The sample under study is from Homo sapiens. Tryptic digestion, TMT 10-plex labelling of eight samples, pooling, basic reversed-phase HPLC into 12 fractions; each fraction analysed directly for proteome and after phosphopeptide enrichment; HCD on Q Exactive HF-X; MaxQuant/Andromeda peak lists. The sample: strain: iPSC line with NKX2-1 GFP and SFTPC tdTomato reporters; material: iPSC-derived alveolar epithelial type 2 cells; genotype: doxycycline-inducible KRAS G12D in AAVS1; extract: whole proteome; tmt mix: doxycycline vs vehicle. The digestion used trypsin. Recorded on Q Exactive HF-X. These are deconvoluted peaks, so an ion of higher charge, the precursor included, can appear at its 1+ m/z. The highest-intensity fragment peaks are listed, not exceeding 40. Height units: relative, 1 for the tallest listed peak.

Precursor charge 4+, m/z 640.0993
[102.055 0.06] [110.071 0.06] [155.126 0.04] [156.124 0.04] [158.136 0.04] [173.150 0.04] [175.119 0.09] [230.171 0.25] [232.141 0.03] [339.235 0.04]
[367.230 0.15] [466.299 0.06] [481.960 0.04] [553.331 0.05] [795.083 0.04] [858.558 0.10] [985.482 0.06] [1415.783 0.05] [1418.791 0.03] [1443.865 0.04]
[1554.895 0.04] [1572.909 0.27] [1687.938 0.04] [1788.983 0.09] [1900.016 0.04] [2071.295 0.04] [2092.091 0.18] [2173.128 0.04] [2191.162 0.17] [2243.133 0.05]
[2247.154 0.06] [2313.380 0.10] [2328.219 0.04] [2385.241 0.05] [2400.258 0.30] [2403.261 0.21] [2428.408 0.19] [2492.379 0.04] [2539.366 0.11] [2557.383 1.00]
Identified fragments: y_1 = 175.119, y_2 = 232.141, y_8 = 1443.865, y_8^3 = 481.960, y_9 = 1572.909, y_10 = 1687.938, y_11 = 1788.983, y_14 = 2092.091, y_15 = 2191.162, b_1 = 367.230, b_2 = 466.299, b_3 = 553.331, b_7 = 985.482, y_9-H2O = 1554.895, y_12-H2O = 1900.016, a_1 = 339.235, prec = 2557.383, Imm-E = 102.055, Imm-H = 110.071, tag ion = 230.171
Peptide call: [TMT6plex]-HVSSETDESC[Carbamidomethyl]K[TMT6plex]K[TMT6plex]HLGR [99%]
Formula: C99[13C]12H184N29[15N]3O34S
Intensity explained: 63%
Bonds covered: 9 of 15
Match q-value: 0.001
Protein match: Regulation of nuclear pre-mRNA domain-containing protein 1A (RPRD1A, Q96P16)
Position in protein: 91-106
Observed mass: 2556.368 Da
Residues whose order the peaks leave open: S4-E5, S9-L14